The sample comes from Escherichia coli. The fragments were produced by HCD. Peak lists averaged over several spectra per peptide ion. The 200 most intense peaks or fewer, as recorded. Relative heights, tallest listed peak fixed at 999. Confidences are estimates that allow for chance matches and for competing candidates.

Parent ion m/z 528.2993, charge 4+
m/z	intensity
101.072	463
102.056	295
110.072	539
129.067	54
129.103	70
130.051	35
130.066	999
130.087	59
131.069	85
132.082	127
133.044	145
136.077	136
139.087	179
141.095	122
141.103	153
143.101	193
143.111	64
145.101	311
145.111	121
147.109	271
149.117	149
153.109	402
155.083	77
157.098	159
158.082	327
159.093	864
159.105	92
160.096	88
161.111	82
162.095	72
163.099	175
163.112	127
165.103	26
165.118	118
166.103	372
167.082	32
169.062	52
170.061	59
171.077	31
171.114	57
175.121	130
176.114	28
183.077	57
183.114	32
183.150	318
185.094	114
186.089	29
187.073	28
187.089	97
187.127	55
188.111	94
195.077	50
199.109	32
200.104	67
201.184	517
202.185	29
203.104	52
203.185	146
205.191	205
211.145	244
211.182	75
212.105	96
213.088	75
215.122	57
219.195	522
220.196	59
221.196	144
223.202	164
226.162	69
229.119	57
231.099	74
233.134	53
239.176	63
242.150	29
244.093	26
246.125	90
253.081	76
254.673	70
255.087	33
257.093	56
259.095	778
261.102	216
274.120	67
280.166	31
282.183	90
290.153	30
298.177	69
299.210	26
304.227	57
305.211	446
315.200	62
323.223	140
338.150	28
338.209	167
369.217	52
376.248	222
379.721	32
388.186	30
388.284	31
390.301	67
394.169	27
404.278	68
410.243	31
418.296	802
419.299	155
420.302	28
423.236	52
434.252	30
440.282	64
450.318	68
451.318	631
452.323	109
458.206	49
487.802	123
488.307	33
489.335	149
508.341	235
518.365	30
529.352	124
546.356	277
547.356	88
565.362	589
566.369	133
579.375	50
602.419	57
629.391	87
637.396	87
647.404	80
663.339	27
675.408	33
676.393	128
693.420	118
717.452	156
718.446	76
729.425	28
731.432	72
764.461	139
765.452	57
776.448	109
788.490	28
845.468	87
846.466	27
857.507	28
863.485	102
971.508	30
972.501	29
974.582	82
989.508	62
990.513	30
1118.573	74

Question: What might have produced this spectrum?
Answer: [+304.2054]-IQTESWSPLAQGGK[+304.2054] (prob. 99%)

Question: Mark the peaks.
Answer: 159.093: immonium W, 418.296: b1, 451.318: y1, 565.362: y3, 101.072: immonium Q, 305.211: intact tag, 102.056: immonium E, 546.356: b2, 508.341: y2, 419.299: b1 13C, 764.461: y5, 566.369: y3 13C, 676.393: y4-17, 487.802: y7^2+, 693.420: y4, 452.323: y1 13C, 776.448: b4, 863.485: b5, 282.183: internal PLA, 160.096: immonium W 13C, 547.356: y3-18, 845.468: b5-18, 629.391: b3-18, 647.404: b3, 1118.573: b7-18, 254.673: y2^2+, 226.162: y1^2+, 298.177: internal SPL, 390.301: a1, 765.452: y5 13C, 369.217: internal SPLA, 458.206: internal SWSP, 488.307: y7^2+ 13C, 675.408: y4-18, 410.243: internal PLAQ, 280.166: internal SPL-18, 518.365: a2, 420.302: b1 13C2, 846.466: b5-18 13C

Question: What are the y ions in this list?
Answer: y1, y2, y3, y4, y5 and y7.

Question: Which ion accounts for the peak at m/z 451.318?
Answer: m/z 451.318 = y1; the last residue (K), charge 1+.